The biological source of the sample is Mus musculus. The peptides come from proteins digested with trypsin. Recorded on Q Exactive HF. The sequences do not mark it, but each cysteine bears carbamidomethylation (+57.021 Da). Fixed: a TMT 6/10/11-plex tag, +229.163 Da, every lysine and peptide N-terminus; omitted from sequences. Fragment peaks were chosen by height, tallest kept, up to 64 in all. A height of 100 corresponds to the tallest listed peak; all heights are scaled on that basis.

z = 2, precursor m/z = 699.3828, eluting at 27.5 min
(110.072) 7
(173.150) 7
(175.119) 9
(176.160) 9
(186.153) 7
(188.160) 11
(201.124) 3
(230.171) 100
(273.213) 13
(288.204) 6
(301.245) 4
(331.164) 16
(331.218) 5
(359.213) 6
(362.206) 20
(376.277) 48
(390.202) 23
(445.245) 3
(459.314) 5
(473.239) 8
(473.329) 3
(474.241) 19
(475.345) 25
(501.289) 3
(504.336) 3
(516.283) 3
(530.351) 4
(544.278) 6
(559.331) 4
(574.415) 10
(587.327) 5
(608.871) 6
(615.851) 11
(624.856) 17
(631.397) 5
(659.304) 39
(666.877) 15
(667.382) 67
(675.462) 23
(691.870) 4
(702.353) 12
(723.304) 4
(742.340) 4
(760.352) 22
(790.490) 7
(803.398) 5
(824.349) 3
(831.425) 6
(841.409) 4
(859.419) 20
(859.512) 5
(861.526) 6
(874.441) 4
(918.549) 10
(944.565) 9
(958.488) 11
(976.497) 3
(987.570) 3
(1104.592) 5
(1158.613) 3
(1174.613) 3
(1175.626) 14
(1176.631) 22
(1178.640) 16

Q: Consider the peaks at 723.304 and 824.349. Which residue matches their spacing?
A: The difference is 101.045, which corresponds to threonine (T), residue mass 101.048.

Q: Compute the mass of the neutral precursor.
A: The value is 1396.751 Da, the product of (m/z − 1.00728) and 2.

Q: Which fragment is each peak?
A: 230.171 = intact tag; 362.206 = a1; 376.277 = y1; 390.202 = b1; 473.239 = b2-64; 475.345 = y2; 544.278 = b3-64; 574.415 = y3; 659.304 = b4-64; 667.382 = p-64^2+; 675.462 = y4; 723.304 = b4; 760.352 = b5-64; 790.490 = y5; 824.349 = b5; 859.419 = b6-64; 861.526 = y6; 944.565 = y7-64; 958.488 = b7-64

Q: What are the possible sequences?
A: CM(+15.99)ADTVVK
Probability correct: 99%
Also possible: none

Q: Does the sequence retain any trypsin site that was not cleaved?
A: The peptide contains none.